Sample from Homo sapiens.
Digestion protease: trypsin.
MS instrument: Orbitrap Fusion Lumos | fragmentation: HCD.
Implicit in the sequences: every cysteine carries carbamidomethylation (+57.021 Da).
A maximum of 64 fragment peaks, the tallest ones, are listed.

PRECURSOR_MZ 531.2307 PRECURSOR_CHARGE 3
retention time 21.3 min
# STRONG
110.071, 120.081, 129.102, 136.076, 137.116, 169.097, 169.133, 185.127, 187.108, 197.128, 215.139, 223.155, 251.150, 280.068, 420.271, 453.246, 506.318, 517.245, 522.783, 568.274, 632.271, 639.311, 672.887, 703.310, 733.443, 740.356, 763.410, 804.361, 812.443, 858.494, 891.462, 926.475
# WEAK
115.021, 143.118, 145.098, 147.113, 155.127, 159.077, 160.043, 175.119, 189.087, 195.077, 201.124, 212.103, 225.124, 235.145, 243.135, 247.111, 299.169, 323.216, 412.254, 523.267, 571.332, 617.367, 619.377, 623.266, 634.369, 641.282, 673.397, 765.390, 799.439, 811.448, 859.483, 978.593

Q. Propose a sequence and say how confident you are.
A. ELEDATETADAM(ox)NR(+10) (secure, 99%)

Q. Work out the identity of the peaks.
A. y1+ = 185.127; y2+ = 299.169; y4+ = 517.245; y5+ = 632.271; y6+ = 703.310; y7+ = 804.361; b2+ = 243.135; y4-CH4SO+ = 453.246; y5-CH4SO+ = 568.274; y6-CH4SO+ = 639.311; y7-CH4SO+ = 740.356; b2-H2O+ = 225.124; b6-H2O+ = 641.282; a2+ = 215.139

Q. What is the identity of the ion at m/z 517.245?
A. Assignment for m/z 517.245: y4+, i.e. the last 4 residues (AMNR), charge 1+.

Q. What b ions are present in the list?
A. b2.

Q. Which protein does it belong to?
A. Myosin-9 (MYH9, P35579), residues 1899 to 1912.